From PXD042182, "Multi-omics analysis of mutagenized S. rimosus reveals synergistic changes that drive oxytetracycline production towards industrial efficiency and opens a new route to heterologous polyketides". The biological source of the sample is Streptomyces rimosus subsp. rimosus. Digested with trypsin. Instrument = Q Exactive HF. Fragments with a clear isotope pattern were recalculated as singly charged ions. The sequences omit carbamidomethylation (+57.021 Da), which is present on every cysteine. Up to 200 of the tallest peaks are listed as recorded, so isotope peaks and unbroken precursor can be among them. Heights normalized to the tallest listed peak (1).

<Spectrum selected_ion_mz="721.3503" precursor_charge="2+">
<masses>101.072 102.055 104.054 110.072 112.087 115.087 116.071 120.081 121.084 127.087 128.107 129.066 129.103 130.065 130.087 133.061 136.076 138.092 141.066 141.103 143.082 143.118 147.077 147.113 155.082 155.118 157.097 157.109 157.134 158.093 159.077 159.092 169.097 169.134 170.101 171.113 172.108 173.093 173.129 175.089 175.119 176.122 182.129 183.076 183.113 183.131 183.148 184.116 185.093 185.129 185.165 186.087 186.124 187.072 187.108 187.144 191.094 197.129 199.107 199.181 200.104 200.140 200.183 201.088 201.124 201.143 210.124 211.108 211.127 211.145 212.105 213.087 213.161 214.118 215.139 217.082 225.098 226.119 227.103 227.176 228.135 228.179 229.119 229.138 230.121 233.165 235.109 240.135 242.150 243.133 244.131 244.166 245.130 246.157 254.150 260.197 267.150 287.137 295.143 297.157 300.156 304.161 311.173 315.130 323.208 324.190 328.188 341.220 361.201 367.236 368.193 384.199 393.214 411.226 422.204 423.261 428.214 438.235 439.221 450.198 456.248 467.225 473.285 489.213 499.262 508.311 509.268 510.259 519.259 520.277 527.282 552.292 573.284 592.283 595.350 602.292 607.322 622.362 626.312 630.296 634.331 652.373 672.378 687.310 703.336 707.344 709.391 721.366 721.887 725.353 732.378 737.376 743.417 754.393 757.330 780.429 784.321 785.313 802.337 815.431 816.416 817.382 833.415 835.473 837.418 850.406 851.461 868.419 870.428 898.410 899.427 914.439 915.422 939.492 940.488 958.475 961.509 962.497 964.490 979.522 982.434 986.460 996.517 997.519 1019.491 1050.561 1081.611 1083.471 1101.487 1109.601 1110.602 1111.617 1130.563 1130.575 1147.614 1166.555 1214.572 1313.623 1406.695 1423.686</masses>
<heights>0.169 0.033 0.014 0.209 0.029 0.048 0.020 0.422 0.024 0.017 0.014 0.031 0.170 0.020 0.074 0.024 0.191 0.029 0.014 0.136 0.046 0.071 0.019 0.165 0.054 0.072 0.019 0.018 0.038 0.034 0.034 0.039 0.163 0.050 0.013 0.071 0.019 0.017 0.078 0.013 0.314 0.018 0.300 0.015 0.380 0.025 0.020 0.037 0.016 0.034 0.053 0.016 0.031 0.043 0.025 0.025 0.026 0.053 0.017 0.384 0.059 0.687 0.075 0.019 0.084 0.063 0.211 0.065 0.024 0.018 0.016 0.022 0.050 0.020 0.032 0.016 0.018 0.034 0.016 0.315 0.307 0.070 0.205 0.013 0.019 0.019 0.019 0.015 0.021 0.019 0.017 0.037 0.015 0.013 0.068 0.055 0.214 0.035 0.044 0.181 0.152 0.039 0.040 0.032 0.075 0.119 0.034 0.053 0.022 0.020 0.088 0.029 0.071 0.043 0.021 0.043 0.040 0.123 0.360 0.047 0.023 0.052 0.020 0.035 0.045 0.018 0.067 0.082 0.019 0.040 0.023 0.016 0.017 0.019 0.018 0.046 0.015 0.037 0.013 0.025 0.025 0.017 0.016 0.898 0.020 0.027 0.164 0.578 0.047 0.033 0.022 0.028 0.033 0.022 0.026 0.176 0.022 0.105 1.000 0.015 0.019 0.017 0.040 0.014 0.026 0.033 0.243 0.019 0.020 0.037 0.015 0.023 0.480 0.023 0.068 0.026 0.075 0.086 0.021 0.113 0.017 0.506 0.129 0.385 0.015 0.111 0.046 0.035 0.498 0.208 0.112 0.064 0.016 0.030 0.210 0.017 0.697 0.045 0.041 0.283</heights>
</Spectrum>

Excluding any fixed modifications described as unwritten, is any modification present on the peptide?
Yes, specifically deamidation on N7.

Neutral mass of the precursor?
In daltons, 1440.686, from (m/z − 1.00728) × 2.

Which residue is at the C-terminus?
Arginine (R).

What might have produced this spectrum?
QVLDALN[+0.9840]GYYER, very strong

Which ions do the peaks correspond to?
175.12: y1
304.16: y2
467.23: y3
630.30: y4
687.31: y5
802.34: y6
915.42: y7
986.46: y8
1101.49: y9
1214.57: y10
228.14: b2
341.22: b3
456.25: b4
527.28: b5
157.11: y1-H2O
158.09: y1-NH3
287.14: y2-NH3
450.20: y3-NH3
784.32: y6-H2O
785.31: y6-NH3
1083.47: y9-H2O
210.12: b2-H2O
211.11: b2-NH3
323.21: b3-H2O
324.19: b3-NH3
438.24: b4-H2O
439.22: b4-NH3
509.27: b5-H2O
510.26: b5-NH3
622.36: b6-H2O
101.07: a1
200.14: a2
157.13: int. AL-CO
159.08: int. DA-CO
185.13: int. AL
185.17: int. VL-CO
187.07: int. DA
201.12: int. LD-CO
213.16: int. VL
229.12: int. LD
300.16: int. LDA
328.19: int. VLD
102.06: immonium E
112.09: immonium R-NH3
136.08: immonium Y
176.12: y1 iso1
211.13: b2-H2O iso1
229.14: b2 iso1
230.12: int. LD iso1

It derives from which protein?
cysteine desulfurase (csd, A0ABY3Z8R4), residues 44 to 55.

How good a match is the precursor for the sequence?
The computed m/z is 721.3515; the error is therefore -1.7 ppm.

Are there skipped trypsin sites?
Zero.